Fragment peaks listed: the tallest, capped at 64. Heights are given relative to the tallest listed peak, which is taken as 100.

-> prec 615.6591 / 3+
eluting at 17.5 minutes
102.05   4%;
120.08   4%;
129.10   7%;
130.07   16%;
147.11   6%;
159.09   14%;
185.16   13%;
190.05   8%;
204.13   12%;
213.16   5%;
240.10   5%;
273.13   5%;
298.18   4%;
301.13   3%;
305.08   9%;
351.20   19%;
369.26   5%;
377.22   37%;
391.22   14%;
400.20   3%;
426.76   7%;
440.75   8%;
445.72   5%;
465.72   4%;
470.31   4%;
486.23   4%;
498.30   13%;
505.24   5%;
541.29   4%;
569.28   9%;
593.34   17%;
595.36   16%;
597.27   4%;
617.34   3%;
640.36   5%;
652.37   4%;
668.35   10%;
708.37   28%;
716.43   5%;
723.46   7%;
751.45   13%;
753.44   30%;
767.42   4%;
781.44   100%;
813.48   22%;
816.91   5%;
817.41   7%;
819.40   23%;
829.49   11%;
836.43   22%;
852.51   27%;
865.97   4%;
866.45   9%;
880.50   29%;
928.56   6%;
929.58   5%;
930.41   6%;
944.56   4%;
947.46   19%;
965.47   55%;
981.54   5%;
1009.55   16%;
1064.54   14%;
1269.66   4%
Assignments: immonium E = 102.05, immonium F = 120.08, y1-H2O = 129.10, y1 = 147.11, immonium W = 159.09, a2 = 185.16, y2 = 204.13, b2 = 213.16, b5²⁺ = 298.18, y3 = 351.20, b3 = 369.26, b6²⁺ = 391.22, b7²⁺ = 440.75, a4 = 470.31, int(QDK[+114.0429]) = 486.23, b4 = 498.30, int(REPW) = 569.28, y4 = 593.34, b5 = 595.36, y5 = 708.37, a6 = 753.44, b6 = 781.44, y12²⁺ = 816.91, y12²⁺ M+1 = 817.41, y6-NH3 = 819.40, y6 = 836.43, a7 = 852.51, y13²⁺ = 866.45, b7 = 880.50, y7-H2O = 947.46, y7 = 965.47, b8 = 1009.55, y8 = 1064.54
Interpretation: IVREPWVEQDK[+114.0429]FGK
ID confidence: 99%
Modifications: a diglycine remnant of ubiquitin on K11
Calculated monoisotopic mass: 1843.9581 Da
Cleavages seen: 13 of 13
Protein: 4-hydroxyphenylpyruvate dioxygenase (Hpd, P49429)
Position in protein: 117-130
Taxon: Mus musculus
Observed mass: 1843.955 Da
Order taken from the database: none

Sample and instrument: The origin of the sample is Mus musculus. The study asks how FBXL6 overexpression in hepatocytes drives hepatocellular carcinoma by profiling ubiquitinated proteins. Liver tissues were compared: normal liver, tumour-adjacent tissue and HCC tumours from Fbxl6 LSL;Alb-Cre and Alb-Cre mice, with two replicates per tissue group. Conditions of this sample: material: liver tissue; health: normal tissue. Digestion protease: trypsin. Fragmentation by HCD; spectra measured on Orbitrap Fusion.